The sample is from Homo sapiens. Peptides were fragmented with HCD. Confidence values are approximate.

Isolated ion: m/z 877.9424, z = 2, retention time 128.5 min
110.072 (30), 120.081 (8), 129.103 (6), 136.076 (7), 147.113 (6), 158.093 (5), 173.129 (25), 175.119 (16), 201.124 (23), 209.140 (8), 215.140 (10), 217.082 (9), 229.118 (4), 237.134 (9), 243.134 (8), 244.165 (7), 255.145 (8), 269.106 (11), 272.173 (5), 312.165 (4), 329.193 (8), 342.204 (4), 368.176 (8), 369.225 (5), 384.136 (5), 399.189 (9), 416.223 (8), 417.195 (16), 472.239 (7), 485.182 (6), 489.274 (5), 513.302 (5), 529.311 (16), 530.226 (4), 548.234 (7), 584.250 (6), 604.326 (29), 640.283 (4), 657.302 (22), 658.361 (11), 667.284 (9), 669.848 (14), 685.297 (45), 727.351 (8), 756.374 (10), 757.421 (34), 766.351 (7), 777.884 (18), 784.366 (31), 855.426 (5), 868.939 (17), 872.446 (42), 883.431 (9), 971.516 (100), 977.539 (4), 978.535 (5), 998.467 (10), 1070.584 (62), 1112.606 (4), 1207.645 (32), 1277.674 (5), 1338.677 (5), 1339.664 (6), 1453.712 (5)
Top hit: SLTDMHVVDVELSGPR
Confidence: 99%
Mods: none | Formula: C74H123N21O26S | Calculated mass: 1753.8669 Da | Explained intensity: 90% | Bond coverage: 14 of 15 | Species: Homo sapiens | Precursor neutral mass: 1753.870 Da
Peak assignments:
  110.072 imm H
  158.093 y1-NH3+
  173.129 a2+
  175.119 y1+
  201.124 b2+
  209.140 internal HV-CO
  215.140 internal LT
  217.082 internal TD
  229.118 internal VE
  237.134 internal HV
  243.134 internal EL
  255.145 y2-NH3+
  269.106 internal MH
  272.173 y2+
  312.165 y3-NH3+
  329.193 y3+
  342.204 internal VEL
  368.176 internal MHV
  384.136 internal DMH
  399.189 b4-H2O+
  416.223 y4+
  417.195 b4+
  485.182 internal TDMH
  529.311 y5+
  530.226 b5-H2O+
  548.234 b5+
  604.326 y11++
  657.302 a6+
  658.361 y6+
  667.284 b6-H2O+
  669.848 y12++
  685.297 b6+
  727.351 y13++
  756.374 a7+
  757.421 y7+
  766.351 b7-H2O+
  777.884 y14++
  784.366 b7+
  855.426 y8-NH3+
  868.939 parent-H2O++
  872.446 y8+
  883.431 b8+
  971.516 y9+
  998.467 b9+
  1070.584 y10+
  1207.645 y11+
  1338.677 y12+
  1339.664 b12+
  1453.712 y13+